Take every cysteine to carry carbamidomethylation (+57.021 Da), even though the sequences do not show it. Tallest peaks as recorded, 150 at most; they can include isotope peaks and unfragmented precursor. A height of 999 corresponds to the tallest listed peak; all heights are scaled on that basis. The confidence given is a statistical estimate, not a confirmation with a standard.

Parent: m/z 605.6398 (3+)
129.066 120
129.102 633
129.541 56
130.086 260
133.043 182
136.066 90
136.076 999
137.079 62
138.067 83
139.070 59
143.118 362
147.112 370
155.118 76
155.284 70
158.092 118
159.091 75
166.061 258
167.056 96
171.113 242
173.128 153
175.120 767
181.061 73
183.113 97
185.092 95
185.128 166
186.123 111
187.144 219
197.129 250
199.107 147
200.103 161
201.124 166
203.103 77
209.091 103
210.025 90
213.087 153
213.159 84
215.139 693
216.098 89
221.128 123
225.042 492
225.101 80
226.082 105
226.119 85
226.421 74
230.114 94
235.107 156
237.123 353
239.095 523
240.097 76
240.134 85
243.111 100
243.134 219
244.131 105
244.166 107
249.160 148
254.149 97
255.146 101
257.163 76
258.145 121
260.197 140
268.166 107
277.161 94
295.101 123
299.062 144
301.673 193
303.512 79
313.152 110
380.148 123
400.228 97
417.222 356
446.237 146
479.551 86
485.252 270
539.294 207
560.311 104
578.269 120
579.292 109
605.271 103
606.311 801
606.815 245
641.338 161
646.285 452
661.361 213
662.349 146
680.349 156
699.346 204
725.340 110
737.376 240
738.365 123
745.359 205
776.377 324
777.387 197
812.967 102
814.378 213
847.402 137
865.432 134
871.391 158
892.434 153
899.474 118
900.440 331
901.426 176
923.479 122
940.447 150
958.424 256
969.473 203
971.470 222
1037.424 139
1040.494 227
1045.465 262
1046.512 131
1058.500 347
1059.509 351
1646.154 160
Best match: ELAQTTISAYGPHGQNK
Certainty: 0.99
Modifications: none
Molecular formula: C78H123N23O27
Precursor mass error: +0.9 ppm
Bonds covered: 8 of 16
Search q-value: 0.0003
Protein: T-complex protein 1 subunit theta (RRG08_023147, A0AAE0XMK9)
Location: 38-54
Precursor neutral mass: 1813.898 Da
Peak labels:
y1-H2O 129.102
y1-NH3 130.086
imm(Y) 136.076
imm(Y) 13C 137.079
y1 147.112
a2 215.139
b2 243.134
y2-NH3 244.131
y4 446.237
y6 680.349
y7 737.376
y8 900.440
y9 971.470
y10-H2O 1040.494
y10 1058.500
y10 13C 1059.509

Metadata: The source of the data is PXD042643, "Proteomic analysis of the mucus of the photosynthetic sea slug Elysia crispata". Origin (species): Elysia crispata. Experimental condition: material: mucus; time: adult. The sample was digested using trypsin. Spectra from Q Exactive, fragmentation method HCD.